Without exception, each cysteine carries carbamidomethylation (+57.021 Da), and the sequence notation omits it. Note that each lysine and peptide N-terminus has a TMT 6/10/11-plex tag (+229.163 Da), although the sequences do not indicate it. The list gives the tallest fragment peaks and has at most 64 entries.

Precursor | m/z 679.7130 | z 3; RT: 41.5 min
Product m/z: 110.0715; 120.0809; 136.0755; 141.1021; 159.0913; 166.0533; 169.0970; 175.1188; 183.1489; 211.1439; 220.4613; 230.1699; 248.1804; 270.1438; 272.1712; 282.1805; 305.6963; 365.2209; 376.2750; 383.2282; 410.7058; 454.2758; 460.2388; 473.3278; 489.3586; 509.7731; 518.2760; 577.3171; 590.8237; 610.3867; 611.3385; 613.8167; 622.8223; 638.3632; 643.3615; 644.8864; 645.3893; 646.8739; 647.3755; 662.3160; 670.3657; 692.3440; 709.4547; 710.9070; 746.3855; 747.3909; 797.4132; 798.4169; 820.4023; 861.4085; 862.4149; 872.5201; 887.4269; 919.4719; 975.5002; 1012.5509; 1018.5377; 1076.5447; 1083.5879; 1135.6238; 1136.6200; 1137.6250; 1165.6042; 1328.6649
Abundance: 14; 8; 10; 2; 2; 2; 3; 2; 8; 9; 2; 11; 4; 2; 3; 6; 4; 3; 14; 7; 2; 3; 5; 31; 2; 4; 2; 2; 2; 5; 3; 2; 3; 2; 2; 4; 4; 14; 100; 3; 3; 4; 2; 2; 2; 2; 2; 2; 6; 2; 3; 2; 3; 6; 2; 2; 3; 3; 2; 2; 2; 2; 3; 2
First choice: EFAN(+0.98)QVVFYVHPK
ID confidence: firm, 98%
Calculated monoisotopic mass: 2036.1137 Da; Share of listed intensity explained: 34%; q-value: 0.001; Residues the ladder does not order: E1-A3
Explained peaks: 473.33 [y2], 376.28 [y1], 110.07 [imm H], 230.17 [cleaved tag], 136.08 [imm Y], 120.08 [imm F], 919.47 [b6], 820.40 [b5], 610.39 [y3], 692.34 [b4], 305.70 [y3^2+], 1165.60 [b8], 1018.54 [b7], 1328.66 [b9], 709.45 [y4], 872.52 [y5], 577.32 [b3]

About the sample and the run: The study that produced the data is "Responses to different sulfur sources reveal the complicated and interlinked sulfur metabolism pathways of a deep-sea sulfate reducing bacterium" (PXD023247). Sample organism: Oceanidesulfovibrio marinus. Conditions of this sample: run type: fraction series; strain: CS1; material: cells. Digestion: trypsin. Spectra from Q Exactive Plus, fragmentation method HCD.